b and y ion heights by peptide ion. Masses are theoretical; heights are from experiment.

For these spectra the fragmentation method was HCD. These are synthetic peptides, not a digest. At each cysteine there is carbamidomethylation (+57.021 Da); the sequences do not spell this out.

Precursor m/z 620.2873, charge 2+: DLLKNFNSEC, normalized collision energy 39
179.048 100 y1+
229.118 30 b2+
308.091 3 y2+
342.202 5 b3+
395.123 2 y3+
423.229 1 b7++
466.745 1 b8++
470.297 1 b4+
509.166 1 y4+
584.340 6 b5+
731.409 3 b6+
845.452 1 b7+
898.372 3 y7+
932.484 1 b8+
1011.456 2 y8+

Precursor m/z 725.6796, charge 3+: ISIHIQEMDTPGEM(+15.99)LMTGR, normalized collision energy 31
175.119 13 y1+
201.123 7 b2+
232.140 6 y2+
333.188 13 y3+
411.229 3 b7++
451.266 16 b4+
464.229 22 y4+
504.236 100 y9++
534.263 6 b9++
554.760 3 y10++
564.350 17 b5+
577.313 19 y5+
584.787 7 b10++
692.409 13 b6+
724.348 15 y6+
821.452 24 b7+
853.391 2 y7+
910.412 23 y8+
952.492 8 b8+
1007.465 34 y9+
1067.519 19 b9+
1168.567 14 b10+

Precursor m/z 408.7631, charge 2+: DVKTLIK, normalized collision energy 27
147.113 47 y1+
215.103 15 b2+
260.197 13 y2+
301.715 16 y5++
343.198 3 b3+
351.250 91 y6++
373.281 7 y3+
444.245 9 b4+
474.329 47 y4+
557.329 24 b5+
602.424 100 y5+
670.413 10 b6+
701.492 3 y6+

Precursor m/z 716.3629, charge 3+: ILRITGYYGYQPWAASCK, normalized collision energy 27
147.113 2 y1+
227.175 1 b2+
307.143 4 y2+
361.668 1 y6++
383.277 2 b3+
394.175 9 y3+
409.250 2 b7++
410.195 34 y7++
465.213 16 y4+
474.224 2 y8++
490.782 2 b8++
496.361 1 b4+
519.293 7 b9++
536.250 15 y5+
597.408 3 b5+
600.824 4 b10++
654.430 2 b6+
664.854 4 b11++
713.380 1 b12++
722.329 9 y6+
817.493 19 b7+
819.382 100 y7+
841.938 1 b14++
877.457 1 b15++
947.440 8 y8+
980.556 16 b8+
1037.578 38 b9+
1110.504 2 y9+
1167.525 3 y10+
1200.641 15 b10+
1328.700 14 b11+

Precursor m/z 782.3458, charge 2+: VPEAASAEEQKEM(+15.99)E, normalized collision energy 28
148.060 2 y1+
197.128 17 b2+
295.096 19 y2+
326.171 19 b3+
397.208 20 b4+
424.138 7 y3+
468.245 24 b5+
548.727 1 y9++
552.233 16 y4+
555.277 8 b6+
570.780 1 b11++
584.245 1 y10++
619.764 1 y11++
626.314 8 b7+
635.302 8 b12++
680.292 11 y5+
684.285 2 y12++
708.819 20 b13++
732.812 100 y13++
755.357 8 b8+
809.335 12 y6+
884.400 6 b9+
938.377 15 y7+
1009.414 14 y8+
1012.458 6 b10+
1096.446 28 y9+
1140.553 3 b11+
1167.483 14 y10+
1238.521 13 y11+
1269.596 6 b12+
1367.563 9 y12+
1464.616 2 y13+

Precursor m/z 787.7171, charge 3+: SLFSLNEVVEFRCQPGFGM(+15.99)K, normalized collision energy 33
147.113 25 y1+
201.123 100 b2+
294.148 7 y2+
348.192 20 b3+
351.170 25 y3+
435.224 10 b4+
498.238 14 y4+
622.289 13 y10++
652.312 48 y6+
686.810 12 y11++
736.345 26 y12++
785.879 19 y13++
850.400 19 y14++
907.422 34 y15++
932.457 28 b16++
963.964 17 y16++
1007.480 45 y17++
1081.014 35 y18++

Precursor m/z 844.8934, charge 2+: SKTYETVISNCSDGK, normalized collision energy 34
147.113 32 y1+
204.134 54 y2+
216.134 81 b2+
317.182 26 b3+
406.193 18 y4+
480.245 18 b4+
566.224 24 y5+
680.267 30 y6+
767.299 100 y7+
809.404 16 b7+
880.383 65 y8+
979.451 30 y9+
1080.499 43 y10+
1209.542 20 y11+
1372.605 36 y12+

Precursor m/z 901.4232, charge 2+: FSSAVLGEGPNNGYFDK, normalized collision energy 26
147.113 4 y1+
235.108 6 b2+
262.140 8 y2+
322.140 4 b3+
393.177 22 b4+
409.208 11 y3+
492.245 24 b5+
572.271 4 y4+
599.262 2 y11++
605.329 10 b6+
629.293 8 y5+
655.804 5 y12++
662.351 3 b7+
743.336 4 y6+
791.393 4 b8+
848.415 2 b9+
857.379 1 y7+
954.432 23 y8+
1011.453 56 y9+
1140.496 19 y10+
1197.517 100 y11+
1310.601 68 y12+
1409.670 13 y13+
1480.707 2 y14+
1567.739 3 y15+

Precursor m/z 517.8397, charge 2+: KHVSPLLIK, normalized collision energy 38
147.113 100 y1+
260.197 50 y2+
266.161 30 b2+
275.161 8 b5++
331.703 8 b6++
365.230 14 b3+
373.281 25 y3+
388.245 3 b7++
444.787 2 b8++
452.262 14 b4+
453.792 43 y8++
486.365 3 y4+
549.314 4 b5+
583.418 41 y5+
662.398 37 b6+
670.450 51 y6+
769.518 48 y7+
775.482 35 b7+
906.577 13 y8+

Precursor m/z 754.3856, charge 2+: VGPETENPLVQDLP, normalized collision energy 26
116.071 100 y1+
229.155 14 y2+
383.193 9 b4+
472.240 13 y4+
613.283 15 b6+
727.326 41 b7+
781.445 12 y7+
824.378 10 b8+
937.463 44 b9+
1036.531 100 b10+
1164.589 19 b11+
1279.616 100 b12+
1392.701 58 b13+

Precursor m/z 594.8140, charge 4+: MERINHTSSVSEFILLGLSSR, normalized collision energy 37
175.119 26 y1+
262.151 6 y2+
349.183 14 y3+
462.267 13 y4+
485.232 10 b8++
519.289 100 y5+
528.748 17 b9++
578.282 16 b10++
621.798 22 b11++
632.373 45 y6+
686.320 71 b12++
745.457 25 y7+
759.854 49 b13++